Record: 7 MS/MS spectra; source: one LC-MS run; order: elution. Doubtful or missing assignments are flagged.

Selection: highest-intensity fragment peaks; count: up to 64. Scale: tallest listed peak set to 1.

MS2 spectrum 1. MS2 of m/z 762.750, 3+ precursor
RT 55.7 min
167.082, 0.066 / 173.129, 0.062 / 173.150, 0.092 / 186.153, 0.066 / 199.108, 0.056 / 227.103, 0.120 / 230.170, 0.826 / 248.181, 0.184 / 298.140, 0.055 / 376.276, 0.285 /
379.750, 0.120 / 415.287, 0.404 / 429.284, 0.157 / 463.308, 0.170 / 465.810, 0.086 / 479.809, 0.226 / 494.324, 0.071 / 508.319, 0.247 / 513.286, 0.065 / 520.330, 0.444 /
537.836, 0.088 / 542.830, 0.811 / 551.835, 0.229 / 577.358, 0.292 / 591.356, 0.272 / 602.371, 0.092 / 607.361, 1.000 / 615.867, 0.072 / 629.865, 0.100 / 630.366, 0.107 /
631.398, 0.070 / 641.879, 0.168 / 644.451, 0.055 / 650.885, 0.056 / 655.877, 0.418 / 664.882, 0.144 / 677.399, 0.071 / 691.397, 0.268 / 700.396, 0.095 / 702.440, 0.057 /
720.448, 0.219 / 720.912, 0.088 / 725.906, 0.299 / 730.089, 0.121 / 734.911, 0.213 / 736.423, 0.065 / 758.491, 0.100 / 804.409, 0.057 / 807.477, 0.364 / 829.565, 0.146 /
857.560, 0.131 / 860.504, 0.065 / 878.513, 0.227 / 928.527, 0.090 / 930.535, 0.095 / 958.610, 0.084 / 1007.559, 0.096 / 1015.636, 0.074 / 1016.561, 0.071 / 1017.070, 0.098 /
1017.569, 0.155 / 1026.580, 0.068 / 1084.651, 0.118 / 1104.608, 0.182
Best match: [+229.1629]-GK[+229.1629]GGVTGS[+79.9663]PEASISGSK[+229.1629]
Confidence: near certain
Not ruled out: nothing close
Share of listed intensity explained: 71%
Bond coverage: 14 of 16
Assigned peaks:
  199.108 internal PE-CO
  227.103 internal PE
  230.170 whole tag
  298.140 internal PEA
  376.276 y1+
  379.750 b4++
  415.287 internal K[+229.1629]G
  429.284 b5++
  463.308 y2+
  479.809 b6++
  508.319 b7++
  520.330 y3+
  542.830 b8-H3PO4++
  591.356 b9-H3PO4++
  607.361 y4+
  644.451 b2+
  655.877 b10-H3PO4++
  691.397 b11-H3PO4++
  702.440 y5-H2O+
  720.448 y5+
  730.089 precursor-H3PO4+++
  734.911 b12-H3PO4++
  758.491 b4+
  807.477 y6+
  829.565 a5+
  857.560 b5+
  860.504 y7-H2O+
  878.513 y7+
  958.610 b6+
  1007.559 y8+
  1015.636 b7+
  1084.651 b8-H3PO4+
  1104.608 y9+

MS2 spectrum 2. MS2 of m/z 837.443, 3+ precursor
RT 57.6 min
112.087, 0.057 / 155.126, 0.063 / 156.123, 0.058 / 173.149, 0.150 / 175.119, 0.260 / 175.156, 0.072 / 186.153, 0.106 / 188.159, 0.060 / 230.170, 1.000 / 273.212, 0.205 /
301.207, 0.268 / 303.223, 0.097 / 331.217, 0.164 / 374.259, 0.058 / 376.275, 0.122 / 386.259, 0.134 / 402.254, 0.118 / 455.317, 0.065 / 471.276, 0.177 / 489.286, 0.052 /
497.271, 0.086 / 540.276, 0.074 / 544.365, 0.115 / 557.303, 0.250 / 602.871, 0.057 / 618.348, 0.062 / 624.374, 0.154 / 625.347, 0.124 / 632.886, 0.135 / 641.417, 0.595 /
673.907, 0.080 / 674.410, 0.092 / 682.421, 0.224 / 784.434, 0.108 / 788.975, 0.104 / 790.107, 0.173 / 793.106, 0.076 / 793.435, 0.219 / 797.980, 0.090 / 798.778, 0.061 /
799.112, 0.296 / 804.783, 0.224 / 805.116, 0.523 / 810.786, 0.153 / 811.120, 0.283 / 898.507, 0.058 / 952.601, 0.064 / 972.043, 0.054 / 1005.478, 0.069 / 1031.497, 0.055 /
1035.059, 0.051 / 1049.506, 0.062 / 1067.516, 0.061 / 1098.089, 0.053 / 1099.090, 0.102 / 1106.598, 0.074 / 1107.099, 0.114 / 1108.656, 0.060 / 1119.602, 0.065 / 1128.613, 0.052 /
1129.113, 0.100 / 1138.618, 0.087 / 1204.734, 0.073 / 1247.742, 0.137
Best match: [+229.1629]-ATSFS[+79.9663]SAGEVPK[+229.1629]PRPPSTR
Confidence: toss-up
Not ruled out: [+229.1629]-ATSFSS[+79.9663]AGEVPK[+229.1629]PRPPSTR, long shot; [+229.1629]-ATS[+79.9663]FSSAGEVPK[+229.1629]PRPPSTR, long shot
Assigned peaks, assuming the first:
  112.087 Imm-R-NH3
  175.119 y1+
  230.170 whole tag
  273.212 a1+
  301.207 b1+
  374.259 a2+
  402.254 b2+
  471.276 b3-H2O+
  489.286 b3+
  540.276 y5-NH3+
  557.303 y5+
  618.348 b4-H2O+
  624.374 y9-NH3++
  632.886 y9++
  673.907 y10-NH3++
  674.410 y10-NH3++ 13C
  682.421 y10++
  793.435 y7-NH3+
  804.783 precursor-H3PO4+++
  805.116 precursor-H3PO4+++ 13C
  1049.506 b9-H3PO4+
  1247.742 y9-NH3+

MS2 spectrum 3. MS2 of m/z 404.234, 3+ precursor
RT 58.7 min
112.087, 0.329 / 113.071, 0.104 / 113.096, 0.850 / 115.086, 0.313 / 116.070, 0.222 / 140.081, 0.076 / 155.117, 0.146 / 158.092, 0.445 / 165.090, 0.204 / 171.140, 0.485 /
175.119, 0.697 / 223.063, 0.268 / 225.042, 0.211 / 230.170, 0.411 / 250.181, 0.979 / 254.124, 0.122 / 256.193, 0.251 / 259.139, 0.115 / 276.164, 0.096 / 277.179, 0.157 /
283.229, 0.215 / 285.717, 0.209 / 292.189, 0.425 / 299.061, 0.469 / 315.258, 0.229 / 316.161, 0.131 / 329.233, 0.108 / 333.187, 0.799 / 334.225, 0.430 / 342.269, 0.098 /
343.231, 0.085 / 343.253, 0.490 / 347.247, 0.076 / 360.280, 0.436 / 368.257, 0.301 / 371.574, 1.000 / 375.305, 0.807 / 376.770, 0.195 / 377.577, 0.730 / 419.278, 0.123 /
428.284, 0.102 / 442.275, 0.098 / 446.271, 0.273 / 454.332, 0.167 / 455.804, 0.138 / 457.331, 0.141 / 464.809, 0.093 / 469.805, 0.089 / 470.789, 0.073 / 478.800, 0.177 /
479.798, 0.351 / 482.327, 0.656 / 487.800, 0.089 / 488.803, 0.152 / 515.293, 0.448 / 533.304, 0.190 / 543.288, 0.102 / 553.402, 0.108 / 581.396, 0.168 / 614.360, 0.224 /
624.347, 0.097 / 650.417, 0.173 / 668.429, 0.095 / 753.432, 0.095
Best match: [+229.1629]-LRVS[+79.9663]LGTR
Confidence: near certain
Not ruled out: nothing close
Share of listed intensity explained: 45%
Bond coverage: 6 of 7
Assigned peaks:
  112.087 Imm-R-NH3
  158.092 y1-NH3+
  175.119 y1+
  230.170 whole tag
  250.181 b2++
  259.139 y2-NH3+
  276.164 y2+
  315.258 a1+
  316.161 y3-NH3+
  333.187 y3+
  334.225 b4-H3PO4++
  343.253 b1+
  371.574 precursor-H3PO4+++
  419.278 b6-H3PO4++
  446.271 y4+
  469.805 b7-H3PO4++
  482.327 b2-NH3+
  515.293 y5-H3PO4+
  581.396 b3-NH3+
  614.360 y6-H3PO4+

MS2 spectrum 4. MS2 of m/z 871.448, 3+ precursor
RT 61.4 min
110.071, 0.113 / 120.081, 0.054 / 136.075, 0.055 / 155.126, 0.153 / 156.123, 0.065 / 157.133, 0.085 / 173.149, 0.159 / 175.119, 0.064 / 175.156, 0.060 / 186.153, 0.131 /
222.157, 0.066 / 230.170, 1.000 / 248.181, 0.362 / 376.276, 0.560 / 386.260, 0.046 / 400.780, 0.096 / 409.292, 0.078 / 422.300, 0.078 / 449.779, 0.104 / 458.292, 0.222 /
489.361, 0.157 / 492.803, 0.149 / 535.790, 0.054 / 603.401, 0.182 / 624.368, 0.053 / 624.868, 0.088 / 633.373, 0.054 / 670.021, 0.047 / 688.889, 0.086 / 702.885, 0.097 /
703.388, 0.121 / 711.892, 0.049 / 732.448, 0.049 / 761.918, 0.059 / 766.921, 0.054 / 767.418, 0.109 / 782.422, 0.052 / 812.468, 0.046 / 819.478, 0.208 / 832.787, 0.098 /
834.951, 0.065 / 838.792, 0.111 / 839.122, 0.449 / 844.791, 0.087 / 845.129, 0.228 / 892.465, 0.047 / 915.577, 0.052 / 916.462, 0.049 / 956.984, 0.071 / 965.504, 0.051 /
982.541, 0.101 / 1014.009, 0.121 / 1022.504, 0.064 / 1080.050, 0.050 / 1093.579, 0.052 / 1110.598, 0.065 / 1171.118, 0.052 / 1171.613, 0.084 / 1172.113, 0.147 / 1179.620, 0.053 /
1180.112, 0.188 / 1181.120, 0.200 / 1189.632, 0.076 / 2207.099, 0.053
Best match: [+229.1629]-GK[+229.1629]RDS[+79.9663]GSFEQYSENIK[+229.1629]
Confidence: very likely
Not ruled out: nothing close
Share of listed intensity explained: 44%
Bond coverage: 9 of 15
Assigned peaks:
  120.081 Imm-F
  136.075 Imm-Y
  230.170 whole tag
  376.276 y1+
  400.780 b3++
  449.779 b4-NH3++
  458.292 b4++
  489.361 y2+
  492.803 b5-H3PO4++
  603.401 y3+
  702.885 b9-H3PO4++
  703.388 b9-H3PO4++ 13C
  732.448 y4+
  766.921 b10-H3PO4++
  819.478 y5+
  838.792 precursor-H3PO4+++
  915.577 b4+
  982.541 y6+
  1093.579 y7-NH3+
  1110.598 y7+

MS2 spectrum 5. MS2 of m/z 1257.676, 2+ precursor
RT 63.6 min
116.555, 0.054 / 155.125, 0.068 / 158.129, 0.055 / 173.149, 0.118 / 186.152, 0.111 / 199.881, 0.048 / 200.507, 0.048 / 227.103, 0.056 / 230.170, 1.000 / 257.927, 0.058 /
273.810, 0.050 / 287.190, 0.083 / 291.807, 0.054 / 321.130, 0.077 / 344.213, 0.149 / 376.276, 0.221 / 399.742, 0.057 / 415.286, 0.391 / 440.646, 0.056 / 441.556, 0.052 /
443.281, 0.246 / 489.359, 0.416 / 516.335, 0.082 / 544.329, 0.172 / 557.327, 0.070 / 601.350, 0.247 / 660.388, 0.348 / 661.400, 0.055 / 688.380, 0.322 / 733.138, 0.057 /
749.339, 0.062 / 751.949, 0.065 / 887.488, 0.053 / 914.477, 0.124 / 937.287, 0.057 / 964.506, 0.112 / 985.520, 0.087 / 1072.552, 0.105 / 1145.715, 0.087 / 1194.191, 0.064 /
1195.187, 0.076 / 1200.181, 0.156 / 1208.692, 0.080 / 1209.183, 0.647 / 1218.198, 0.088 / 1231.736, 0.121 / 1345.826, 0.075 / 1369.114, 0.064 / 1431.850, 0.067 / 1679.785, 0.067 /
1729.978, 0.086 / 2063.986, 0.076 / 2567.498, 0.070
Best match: [+229.1629]-GGVTGSPEASISGS[+79.9663]K[+229.1629]GDLK[+229.1629]
Confidence: toss-up
Not ruled out: [+229.1629]-GGVTGSPEASIS[+79.9663]GSK[+229.1629]GDLK[+229.1629], toss-up
Assigned peaks, assuming the first:
  227.103 internal PE
  230.170 whole tag
  287.190 b1+
  344.213 b2+
  376.276 y1+
  415.286 a3+
  443.281 b3+
  489.359 y2+
  516.335 a4+
  544.329 b4+
  601.350 b5+
  660.388 a6+
  688.380 b6+
  751.949 y11-H3PO4++
  914.477 b8+
  964.506 b17-H3PO4++
  985.520 b9+
  1072.552 b10+
  1208.692 precursor-H3PO4++
  1231.736 y8-H3PO4+
  1431.850 y10-H3PO4+

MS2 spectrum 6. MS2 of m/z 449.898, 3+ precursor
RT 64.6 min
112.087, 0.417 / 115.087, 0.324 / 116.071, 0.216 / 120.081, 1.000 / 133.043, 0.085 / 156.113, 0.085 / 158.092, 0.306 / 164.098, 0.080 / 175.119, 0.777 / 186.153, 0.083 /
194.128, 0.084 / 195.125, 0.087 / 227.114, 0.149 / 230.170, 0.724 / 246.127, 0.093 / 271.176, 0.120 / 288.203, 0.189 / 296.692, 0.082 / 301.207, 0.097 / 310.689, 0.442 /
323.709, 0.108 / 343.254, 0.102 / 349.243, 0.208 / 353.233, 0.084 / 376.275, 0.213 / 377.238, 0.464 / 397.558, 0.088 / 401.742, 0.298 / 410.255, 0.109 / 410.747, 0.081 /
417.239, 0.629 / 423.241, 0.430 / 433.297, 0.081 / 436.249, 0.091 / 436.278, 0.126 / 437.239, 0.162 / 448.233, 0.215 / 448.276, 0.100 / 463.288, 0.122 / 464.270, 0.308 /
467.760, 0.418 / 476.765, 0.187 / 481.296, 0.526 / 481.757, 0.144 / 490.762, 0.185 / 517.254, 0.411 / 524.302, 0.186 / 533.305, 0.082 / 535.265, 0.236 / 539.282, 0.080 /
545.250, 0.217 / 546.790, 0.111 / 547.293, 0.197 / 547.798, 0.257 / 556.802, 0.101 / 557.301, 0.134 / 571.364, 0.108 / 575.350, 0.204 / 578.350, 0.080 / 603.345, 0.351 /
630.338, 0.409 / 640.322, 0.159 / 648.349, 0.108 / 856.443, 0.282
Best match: [+229.1629]-FSRLS[+79.9663]C[+57.0215]LR
Confidence: near certain
Not ruled out: nothing close
Share of listed intensity explained: 53%
Bond coverage: 6 of 7
Assigned peaks:
  112.087 Imm-R-NH3
  120.081 Imm-F
  133.043 Imm-C(cam)
  158.092 y1-NH3+
  175.119 y1+
  230.170 whole tag
  271.176 y2-NH3+
  288.203 y2+
  310.689 b3++
  349.243 a1+
  377.238 b1+
  401.742 b5-H3PO4++
  417.239 precursor-H3PO4+++
  436.278 a2+
  437.239 y7-H3PO4++
  448.233 y3+
  464.270 b2+
  481.757 b6-H3PO4++
  517.254 y4-H3PO4+
  603.345 b3-NH3+
  630.338 y5-H3PO4+

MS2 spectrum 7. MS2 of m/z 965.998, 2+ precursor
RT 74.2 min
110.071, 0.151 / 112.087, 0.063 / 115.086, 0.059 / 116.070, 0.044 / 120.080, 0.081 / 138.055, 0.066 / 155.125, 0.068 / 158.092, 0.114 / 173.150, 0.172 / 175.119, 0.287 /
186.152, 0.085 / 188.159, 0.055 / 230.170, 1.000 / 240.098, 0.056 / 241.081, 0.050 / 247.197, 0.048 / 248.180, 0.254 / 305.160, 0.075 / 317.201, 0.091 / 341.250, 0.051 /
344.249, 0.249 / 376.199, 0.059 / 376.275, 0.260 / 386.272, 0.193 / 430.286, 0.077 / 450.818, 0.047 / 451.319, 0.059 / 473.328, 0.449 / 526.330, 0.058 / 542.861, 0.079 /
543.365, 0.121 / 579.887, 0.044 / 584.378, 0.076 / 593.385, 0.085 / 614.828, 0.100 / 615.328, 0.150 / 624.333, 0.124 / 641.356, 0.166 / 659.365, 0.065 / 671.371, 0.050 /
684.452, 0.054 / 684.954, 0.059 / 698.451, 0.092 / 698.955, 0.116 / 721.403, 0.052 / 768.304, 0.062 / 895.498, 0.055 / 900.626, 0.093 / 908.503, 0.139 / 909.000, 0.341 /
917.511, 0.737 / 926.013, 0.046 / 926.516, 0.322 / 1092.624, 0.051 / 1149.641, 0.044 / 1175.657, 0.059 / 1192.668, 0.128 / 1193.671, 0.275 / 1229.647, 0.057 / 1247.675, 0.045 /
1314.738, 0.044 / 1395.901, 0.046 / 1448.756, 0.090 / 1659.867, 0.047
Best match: [+229.1629]-RAS[+79.9663]DTSLTQGIVAFR
Confidence: very likely
Not ruled out: nothing close
Share of listed intensity explained: 31%
Bond coverage: 3 of 14
Assigned peaks:
  112.087 Imm-R-NH3
  120.080 Imm-F
  158.092 y1-NH3+
  175.119 y1+
  230.170 whole tag
  305.160 y2-NH3+
  376.199 y3-NH3+
  386.272 b1+
  526.330 b3-H3PO4+
  614.828 b10-H3PO4++
  615.328 b10-H3PO4++ 13C
  641.356 b4-H3PO4+
  671.371 b11-H3PO4++
  1175.657 y11-NH3+
  1192.668 y11+

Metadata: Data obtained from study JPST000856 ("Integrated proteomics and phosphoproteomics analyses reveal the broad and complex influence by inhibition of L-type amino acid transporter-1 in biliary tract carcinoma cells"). The origin of the sample is Homo sapiens. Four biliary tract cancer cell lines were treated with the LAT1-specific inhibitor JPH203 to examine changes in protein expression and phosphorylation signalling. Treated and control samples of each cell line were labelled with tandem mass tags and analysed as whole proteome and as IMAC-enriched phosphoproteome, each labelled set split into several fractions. Conditions of this sample: strain: HuCCT1; material: biliary tract cancer cells; extract: IMAC phosphopeptide enrichment. The digest was prepared with trypsin. The mass spectrometer used for acquisition was Q Exactive.